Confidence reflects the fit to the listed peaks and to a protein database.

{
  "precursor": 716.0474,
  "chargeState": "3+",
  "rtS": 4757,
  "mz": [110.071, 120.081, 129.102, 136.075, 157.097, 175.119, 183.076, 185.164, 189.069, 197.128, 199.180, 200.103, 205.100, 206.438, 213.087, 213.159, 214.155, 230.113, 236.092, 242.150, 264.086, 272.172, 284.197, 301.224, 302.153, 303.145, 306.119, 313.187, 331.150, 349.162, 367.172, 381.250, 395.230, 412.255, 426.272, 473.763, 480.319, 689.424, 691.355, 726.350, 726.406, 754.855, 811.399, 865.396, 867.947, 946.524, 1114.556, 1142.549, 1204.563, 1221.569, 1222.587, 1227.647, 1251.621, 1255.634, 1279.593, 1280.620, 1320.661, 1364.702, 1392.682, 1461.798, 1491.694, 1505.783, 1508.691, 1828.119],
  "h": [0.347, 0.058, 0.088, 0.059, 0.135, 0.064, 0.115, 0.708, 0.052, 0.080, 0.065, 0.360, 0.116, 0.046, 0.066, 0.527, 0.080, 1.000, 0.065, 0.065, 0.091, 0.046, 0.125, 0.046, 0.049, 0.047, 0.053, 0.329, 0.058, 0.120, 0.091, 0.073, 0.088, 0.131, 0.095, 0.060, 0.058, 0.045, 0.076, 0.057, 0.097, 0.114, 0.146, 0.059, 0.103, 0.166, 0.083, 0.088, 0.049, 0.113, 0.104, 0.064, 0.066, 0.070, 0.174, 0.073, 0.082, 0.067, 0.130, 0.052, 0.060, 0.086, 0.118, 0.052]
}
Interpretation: VLAQLLGMVC[+57.0215]DVRPQVHPN
Est. probability: 0.99
PTMs: carbamidomethylation on C10 | Error: +0.8 ppm | Intensity explained: 67% | Backbone bonds with an ion: 12 of 18 | From protein: V-type proton ATPase subunit G 2 (ATP6V1G2, O95670) | Protein positions: 95-113 | Organism: Homo sapiens | Measured neutral mass: 2145.120 Da | Residues the ladder does not order: V1-L2, C10-D11, V12-R13, P14-V16, P18-N19
Identified fragments: 110.071 is imm H; 185.164 is a2; 189.069 is GM internal; 200.103 is AQ internal; 213.087 is y2-17; 213.159 is b2; 214.155 is QL-28 internal; 230.113 is y2; 242.150 is QL internal; 284.197 is b3; 302.153 is LGM internal; 313.187 is LAQ internal; 349.162 is y3-18; 367.172 is y3; 395.230 is b4-17; 412.255 is b4; 426.272 is LAQL internal; 473.763 is y8^2+; 691.355 is y6; 726.350 is y12^2+; 754.855 is y13^2+; 811.399 is y14^2+; 867.947 is y15^2+; 946.524 is y8; 1204.563 is y10-17; 1221.569 is y10; 1320.661 is y11; 1491.694 is y13-17; 1508.691 is y13

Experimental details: The sample was obtained from Homo sapiens. Recorded for this sample: clinical group: histologically normal; time: adult; material: frontal cortex; extract: basic reversed-phase peptide fractionation; method: basic reversed-phase fractionation, LTQ Orbitrap Elite; fraction: 18. Ion dissociation was performed by HCD.